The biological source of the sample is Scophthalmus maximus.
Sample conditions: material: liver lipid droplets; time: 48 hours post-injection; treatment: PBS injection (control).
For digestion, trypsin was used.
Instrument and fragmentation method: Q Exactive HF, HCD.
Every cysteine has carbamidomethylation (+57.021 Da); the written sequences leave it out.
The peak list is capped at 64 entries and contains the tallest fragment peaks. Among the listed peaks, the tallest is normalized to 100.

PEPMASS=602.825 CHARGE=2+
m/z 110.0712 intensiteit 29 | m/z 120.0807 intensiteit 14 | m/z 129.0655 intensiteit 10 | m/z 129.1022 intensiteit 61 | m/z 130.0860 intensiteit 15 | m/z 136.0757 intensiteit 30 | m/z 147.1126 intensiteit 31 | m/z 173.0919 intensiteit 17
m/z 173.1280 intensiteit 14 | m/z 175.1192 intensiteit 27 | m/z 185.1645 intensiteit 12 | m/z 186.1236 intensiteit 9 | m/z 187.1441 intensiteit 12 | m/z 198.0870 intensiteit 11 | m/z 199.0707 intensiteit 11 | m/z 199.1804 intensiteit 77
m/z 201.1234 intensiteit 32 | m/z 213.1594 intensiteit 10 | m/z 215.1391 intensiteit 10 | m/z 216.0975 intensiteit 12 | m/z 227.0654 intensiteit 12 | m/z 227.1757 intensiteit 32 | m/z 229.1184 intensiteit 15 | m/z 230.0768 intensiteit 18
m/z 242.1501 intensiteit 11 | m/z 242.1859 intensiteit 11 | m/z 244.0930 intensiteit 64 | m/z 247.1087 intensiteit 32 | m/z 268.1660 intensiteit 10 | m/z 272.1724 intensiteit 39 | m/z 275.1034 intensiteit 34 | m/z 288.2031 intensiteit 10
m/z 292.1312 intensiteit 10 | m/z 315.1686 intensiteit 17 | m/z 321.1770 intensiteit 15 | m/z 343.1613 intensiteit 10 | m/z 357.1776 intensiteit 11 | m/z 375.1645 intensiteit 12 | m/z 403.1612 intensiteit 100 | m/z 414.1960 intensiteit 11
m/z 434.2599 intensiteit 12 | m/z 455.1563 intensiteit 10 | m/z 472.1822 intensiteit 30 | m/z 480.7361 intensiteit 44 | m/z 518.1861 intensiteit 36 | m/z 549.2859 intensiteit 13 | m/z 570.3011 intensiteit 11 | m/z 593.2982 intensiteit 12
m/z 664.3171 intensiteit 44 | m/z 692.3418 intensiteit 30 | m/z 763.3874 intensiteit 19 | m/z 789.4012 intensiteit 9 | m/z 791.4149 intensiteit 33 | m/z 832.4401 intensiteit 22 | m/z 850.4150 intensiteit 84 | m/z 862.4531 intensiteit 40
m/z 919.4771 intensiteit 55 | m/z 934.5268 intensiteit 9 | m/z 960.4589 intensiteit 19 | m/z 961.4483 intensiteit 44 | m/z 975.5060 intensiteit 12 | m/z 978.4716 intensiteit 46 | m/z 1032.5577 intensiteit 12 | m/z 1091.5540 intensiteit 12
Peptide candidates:
1) LLQSVDDLSSK (confident)
Modified residues: none | Calculated mass: 1203.6347 Da | Bond coverage: 9 of 10 | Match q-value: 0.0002 | Neutral mass: 1203.635 Da | Residues the ladder does not order: none
Explained peaks: y1+ +K = 147.11, y3+ +SS = 321.18, y4+ +L = 434.26, y5+ +D = 549.29, y6+ +D = 664.32, y7+ +V = 763.39, y8+ +S = 850.42, y9+ +Q = 978.47, y10+ +L = 1091.55, b2+ +LL = 227.18, y1-H2O+ = 129.10, y1-NH3+ = 130.09, y9-H2O+ = 960.46, y9-NH3+ = 961.45, y9-H2O++ = 480.74, a2+ = 199.18, int(QSV) = 315.17